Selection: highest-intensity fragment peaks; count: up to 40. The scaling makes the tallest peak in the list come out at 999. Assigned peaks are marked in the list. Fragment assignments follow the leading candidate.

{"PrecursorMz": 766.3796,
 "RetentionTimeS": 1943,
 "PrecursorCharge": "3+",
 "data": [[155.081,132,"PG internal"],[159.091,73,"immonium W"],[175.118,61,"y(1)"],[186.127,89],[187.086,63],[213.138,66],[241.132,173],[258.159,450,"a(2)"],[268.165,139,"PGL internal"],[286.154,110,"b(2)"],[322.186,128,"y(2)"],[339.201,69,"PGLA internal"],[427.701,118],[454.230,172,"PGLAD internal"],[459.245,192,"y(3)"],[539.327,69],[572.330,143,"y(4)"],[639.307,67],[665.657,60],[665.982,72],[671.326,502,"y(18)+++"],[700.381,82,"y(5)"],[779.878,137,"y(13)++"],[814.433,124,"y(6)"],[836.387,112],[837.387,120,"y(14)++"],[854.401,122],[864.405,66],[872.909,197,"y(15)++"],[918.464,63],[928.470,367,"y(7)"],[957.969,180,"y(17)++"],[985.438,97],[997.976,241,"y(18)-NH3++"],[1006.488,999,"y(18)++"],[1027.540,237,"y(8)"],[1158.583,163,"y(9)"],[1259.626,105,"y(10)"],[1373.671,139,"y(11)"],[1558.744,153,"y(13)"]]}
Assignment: WVPGLADGQNTMVNNQLHFR - 0.99
Modified residues: none | Molecular formula: C101H153N31O29S | Monoisotopic mass: 2296.1171 Da | Precursor error: -0.1 ppm | Intensity explained: 81% | Bond coverage: 16 of 19 | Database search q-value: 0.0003 | Stretches of unproven order: W1-V2, G4-L5, G8-Q9

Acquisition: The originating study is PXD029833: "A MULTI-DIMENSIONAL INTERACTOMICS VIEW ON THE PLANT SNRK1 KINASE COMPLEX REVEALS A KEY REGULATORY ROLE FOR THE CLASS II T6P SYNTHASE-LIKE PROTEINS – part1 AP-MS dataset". In terms of species, the sample is from Arabidopsis thaliana. Proteins were cut into peptides with trypsin.